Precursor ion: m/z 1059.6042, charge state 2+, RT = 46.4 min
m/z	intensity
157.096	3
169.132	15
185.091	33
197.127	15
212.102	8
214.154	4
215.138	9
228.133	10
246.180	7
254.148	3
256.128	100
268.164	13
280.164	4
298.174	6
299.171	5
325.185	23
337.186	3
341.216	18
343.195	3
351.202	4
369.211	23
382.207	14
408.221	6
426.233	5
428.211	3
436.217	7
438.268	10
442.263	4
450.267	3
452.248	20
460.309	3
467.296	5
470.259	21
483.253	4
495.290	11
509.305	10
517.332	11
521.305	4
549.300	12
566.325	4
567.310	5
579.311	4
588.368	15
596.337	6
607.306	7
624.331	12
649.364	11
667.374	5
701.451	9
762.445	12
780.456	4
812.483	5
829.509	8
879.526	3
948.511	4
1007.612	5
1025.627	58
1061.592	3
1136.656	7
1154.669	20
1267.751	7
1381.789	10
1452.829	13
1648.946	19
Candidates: {"(+26)-TGAITPVANLEPVQLAGTIVK": "high"}
Modifications: an acetaldehyde adduct on the N-terminus
Calculated mass: 2117.2096 Da
Precursor mass error: -7.4 ppm
Bond coverage: 16 of 20
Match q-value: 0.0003
Species: Flavobacterium johnsoniae
Measured neutral mass: 2117.194 Da
Assigned peaks: 256.128 = b(3) | 1025.627 = y(10) | 185.091 = b(2) | 369.211 = b(4) | 325.185 = int(PVQ) | 470.259 = b(5) | 452.248 = b(5)-H2O | 1154.669 = y(11) | 1648.946 = y(16) | 341.216 = a(4) | 169.132 = int(PV-CO) | 197.127 = int(PV) | 588.368 = y(6) | 382.207 = int(PVAN) | 1452.829 = y(14) | 268.164 = int(PVA) | 624.331 = int(PVANLE) | 549.300 = b(6)-H2O | 517.332 = y(5) | 495.290 = int(PVANL) | 509.305 = int(PVQLA) | 228.133 = a(3) | 438.268 = int(PVQL) | 1381.789 = y(13) | 215.138 = int(IT) | 701.451 = y(7) | 829.509 = y(8) | 1267.751 = y(12) | 246.180 = y(2) | 1136.656 = y(11)-H2O | 298.174 = int(TPV) | 567.310 = b(6) | 299.171 = int(ANL) | 1007.612 = y(10)-H2O | 812.483 = y(8)-NH3 | 280.164 = int(TPV-H2O) | 566.325 = int(PVQLAG) | 442.263 = a(5) | 351.202 = b(4)-H2O | 157.096 = a(2) | 460.309 = y(4) | 343.195 = int(GAIT) | 428.211 = int(ANLE)

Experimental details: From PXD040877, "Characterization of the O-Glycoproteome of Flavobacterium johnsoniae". Sample species: Flavobacterium johnsoniae UW101. Sample conditions: strain: UW101; material: soluble fraction; extract: SDS-PAGE gel bands, trypsin digest. Peptides were generated by digestion with trypsin. These spectra were measured on Orbitrap Fusion Lumos.